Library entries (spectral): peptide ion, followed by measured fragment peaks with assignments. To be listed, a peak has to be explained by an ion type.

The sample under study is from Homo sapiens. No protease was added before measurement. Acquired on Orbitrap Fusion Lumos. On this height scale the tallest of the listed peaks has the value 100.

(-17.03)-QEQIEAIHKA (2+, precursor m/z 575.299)
101.071 3 immonium Q
201.124 3 y2-NH3
218.151 9 y2
241.083 6 b2
258.109 2 int. EQ
266.162 5 int. HK
322.188 2 int. AIH
341.147 3 a3
355.210 15 y3
369.142 47 b3
450.284 4 y4-H2O
451.232 3 int. EAIH
454.231 9 a4
468.294 7 y4
482.226 11 b4
539.332 19 y5
611.269 8 b5
650.365 7 y6-H2O
668.375 41 y6
682.307 6 b6
781.459 24 y7
891.507 8 y8-H2O
892.491 6 y8-NH3
909.518 5 y8
932.450 5 b8
1149.593 100 precursor
Assignment confidence: 99%

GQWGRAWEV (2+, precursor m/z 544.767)
102.055 4 immonium E
118.087 6 y1
159.092 14 immonium W
169.062 13 b2-NH3
186.088 22 b2
229.119 16 y2-H2O
585.291 3 b5
628.335 3 a6
656.327 5 b6
717.371 37 y6
814.413 15 a7
825.382 4 b7-NH3
842.406 20 b7
885.431 6 y7-H2O
903.450 100 y7
943.457 3 a8
954.428 5 b8-NH3
971.451 21 b8
Assignment confidence: 99%

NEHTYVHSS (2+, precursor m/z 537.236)
110.072 33 immonium H
193.082 9 y2
216.099 7 a2
312.131 6 y3-H2O
330.142 15 y3
363.142 6 b3-H2O
381.153 11 b3
482.201 5 b4
501.247 8 int. HTYV
592.274 7 y5
645.265 10 b5
675.311 6 y6-H2O
693.322 20 y6
744.334 42 b6
812.372 30 y7-H2O
830.381 63 y7
853.397 13 a7
864.366 9 b7-NH3
881.393 43 b7
941.414 8 y8-H2O
951.397 12 b8-NH3
959.423 7 y8
968.424 23 b8
1073.467 100 precursor
Assignment confidence: 99%

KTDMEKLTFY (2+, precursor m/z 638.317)
120.081 8 immonium F
136.076 6 immonium Y
182.082 7 y1
329.151 11 y2
605.262 6 b5
629.316 3 precursor-H2O++
733.359 3 b6
828.432 5 b7-H2O
846.443 8 b7
947.490 9 b8
1046.488 7 y8
1066.563 13 a9
1094.563 13 b9
1147.537 10 y9
1275.633 100 precursor
Assignment confidence: 99%

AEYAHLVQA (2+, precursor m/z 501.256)
101.071 11 immonium Q
102.055 9 immonium E
136.076 13 immonium Y
173.093 52 a2
200.103 20 y2-H2O
201.088 64 b2
218.114 13 y2
372.168 20 int. YAH
485.252 30 int. YAHL
567.326 8 y5
572.248 27 b5
657.338 15 a6
685.333 58 b6
756.406 32 a7
784.401 100 b7
801.428 35 y7
912.461 9 b8
Assignment confidence: 99%

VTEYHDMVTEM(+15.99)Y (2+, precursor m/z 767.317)
136.076 15 immonium Y
173.129 8 a2
182.082 16 y1
201.124 9 b2
231.098 8 int. TE
259.076 14 int. EM(+15.99)-H2O
265.119 22 y2-CH4SO
277.086 12 int. EM(+15.99)
329.118 62 y2
378.134 11 int. TEM(+15.99)
559.209 10 y4
602.295 7 a5
630.291 12 b5
745.318 29 b6
848.363 10 a7
858.348 13 b7-H2O
876.359 79 b7
947.432 19 a8
957.417 10 b8-H2O
975.427 100 b8
977.406 20 y8-CH4SO
1058.464 59 b9-H2O
1076.475 36 b9
1140.470 12 y9-CH4SO
1187.507 56 b10-H2O
1205.518 80 b10
1352.553 29 b11
1370.562 18 y11-CH4SO
Assignment confidence: 99%